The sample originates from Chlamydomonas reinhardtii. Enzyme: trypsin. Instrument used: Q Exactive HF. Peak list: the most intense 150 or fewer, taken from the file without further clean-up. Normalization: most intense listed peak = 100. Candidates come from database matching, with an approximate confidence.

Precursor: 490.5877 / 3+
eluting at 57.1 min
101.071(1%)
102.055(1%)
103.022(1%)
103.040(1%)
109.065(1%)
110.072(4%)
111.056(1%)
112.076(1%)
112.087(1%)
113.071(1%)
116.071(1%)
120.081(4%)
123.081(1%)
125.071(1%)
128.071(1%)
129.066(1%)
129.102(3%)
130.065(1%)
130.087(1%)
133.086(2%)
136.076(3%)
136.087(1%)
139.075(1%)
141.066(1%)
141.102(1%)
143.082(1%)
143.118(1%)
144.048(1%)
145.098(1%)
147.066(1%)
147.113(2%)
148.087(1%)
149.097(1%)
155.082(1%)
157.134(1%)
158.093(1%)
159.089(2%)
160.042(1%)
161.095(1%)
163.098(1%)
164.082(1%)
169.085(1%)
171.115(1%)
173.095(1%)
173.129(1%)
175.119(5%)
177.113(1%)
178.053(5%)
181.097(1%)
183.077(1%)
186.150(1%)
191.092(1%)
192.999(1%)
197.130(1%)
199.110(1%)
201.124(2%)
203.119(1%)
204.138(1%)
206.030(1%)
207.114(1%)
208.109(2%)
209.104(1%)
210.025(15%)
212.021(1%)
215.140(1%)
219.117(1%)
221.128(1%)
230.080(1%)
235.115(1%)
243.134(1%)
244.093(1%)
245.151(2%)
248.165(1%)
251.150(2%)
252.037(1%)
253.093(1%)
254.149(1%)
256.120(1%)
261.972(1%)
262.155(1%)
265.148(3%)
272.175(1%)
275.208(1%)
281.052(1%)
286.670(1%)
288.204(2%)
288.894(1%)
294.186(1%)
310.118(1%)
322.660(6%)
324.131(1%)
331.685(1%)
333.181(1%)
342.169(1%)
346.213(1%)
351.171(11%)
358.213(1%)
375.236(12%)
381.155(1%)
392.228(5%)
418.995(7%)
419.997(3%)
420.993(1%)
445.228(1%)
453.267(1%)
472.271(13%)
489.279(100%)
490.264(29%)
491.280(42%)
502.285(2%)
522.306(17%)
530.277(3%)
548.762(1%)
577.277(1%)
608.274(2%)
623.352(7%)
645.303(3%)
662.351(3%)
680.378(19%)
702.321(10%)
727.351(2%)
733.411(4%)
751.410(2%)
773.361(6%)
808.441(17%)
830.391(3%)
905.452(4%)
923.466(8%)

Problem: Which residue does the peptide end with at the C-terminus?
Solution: Arginine, written R.

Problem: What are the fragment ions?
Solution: [(101.071, "a1"), (110.072, "immonium H"), (112.087, "immonium R-NH3"), (120.081, "immonium F"), (129.066, "int GA"), (158.093, "y1-NH3"), (173.129, "int SL-CO"), (175.119, "y1"), (201.124, "int SL"), (208.109, "b2-H2O"), (209.104, "int AH"), (244.093, "int DGA"), (253.093, "int HD"), (265.148, "b5-H2O++"), (288.204, "y2"), (310.118, "int HDG"), (322.660, "b6-H2O++"), (324.131, "int AHD"), (331.685, "y6-H2O++"), (351.171, "b7-H2O++"), (358.213, "y3-NH3"), (375.236, "y3"), (381.155, "int AHDG"), (392.228, "b4-H2O"), (522.306, "y4"), (530.277, "b5-NH3"), (623.352, "y5"), (645.303, "b6-NH3"), (662.351, "y13-H2O++"), (680.378, "y6"), (702.321, "b7-NH3"), (733.411, "y7-H2O"), (751.410, "y7"), (773.361, "b8-NH3"), (808.441, "y8"), (830.391, "b9-NH3"), (905.452, "y9-H2O"), (923.466, "y9")]

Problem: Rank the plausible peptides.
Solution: QPLAHDGAGTFSLR, firm

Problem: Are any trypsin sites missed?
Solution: None.

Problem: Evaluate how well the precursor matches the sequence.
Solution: The m/z calculates to 490.5880, so the error is -0.7 ppm.

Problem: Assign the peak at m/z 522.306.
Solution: The peak at m/z 522.306 comes from y4, that is, the last 4 residues (FSLR), charge 1+.